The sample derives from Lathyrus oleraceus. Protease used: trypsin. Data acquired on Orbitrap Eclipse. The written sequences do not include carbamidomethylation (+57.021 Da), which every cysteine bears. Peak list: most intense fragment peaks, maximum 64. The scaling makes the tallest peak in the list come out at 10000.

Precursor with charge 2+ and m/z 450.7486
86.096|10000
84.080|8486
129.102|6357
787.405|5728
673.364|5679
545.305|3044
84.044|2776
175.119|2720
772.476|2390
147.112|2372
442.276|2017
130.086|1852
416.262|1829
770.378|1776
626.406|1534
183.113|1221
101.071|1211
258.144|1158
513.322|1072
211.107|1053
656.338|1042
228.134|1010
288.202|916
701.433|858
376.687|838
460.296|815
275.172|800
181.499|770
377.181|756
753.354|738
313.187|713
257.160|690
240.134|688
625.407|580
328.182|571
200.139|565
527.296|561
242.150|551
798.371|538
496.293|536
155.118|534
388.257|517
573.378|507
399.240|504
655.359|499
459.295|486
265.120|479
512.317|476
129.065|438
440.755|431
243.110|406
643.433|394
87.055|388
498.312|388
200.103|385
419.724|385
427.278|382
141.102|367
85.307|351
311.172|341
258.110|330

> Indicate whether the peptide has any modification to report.
No modifications to list.

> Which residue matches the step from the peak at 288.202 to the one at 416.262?
Measured gap 128.060 versus residue mass 128.059: a match to glutamine (Q).

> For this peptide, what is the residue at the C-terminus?
Arginine (R)

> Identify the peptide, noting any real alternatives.
INQEQIR (high, 99%)

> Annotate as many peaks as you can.
E-H2O immonium at 84.044; L/I immonium at 86.096; N immonium at 87.055; Q immonium at 101.071; y_1 at 175.119; a_2 at 200.139; b_2-NH3 at 211.107; b_2 at 228.134; QI internal at 242.150; NQ internal at 243.110; QE internal at 258.110; y_2 at 288.202; y_5-H2O^2+ at 328.182; y_3-NH3 at 399.240; y_3 at 416.262; y_4-H2O at 527.296; y_4 at 545.305; y_5-H2O at 655.359; y_5-NH3 at 656.338; y_5 at 673.364; y_6-NH3 at 770.378; y_6 at 787.405
Looks chimeric with: KAQLALQK, charge 2, m/z 450.29; its peaks: y_1 at 147.112; y_2 at 275.172; y_3 at 388.257; y_4 at 459.295; b_5 at 512.317; b_6 at 625.407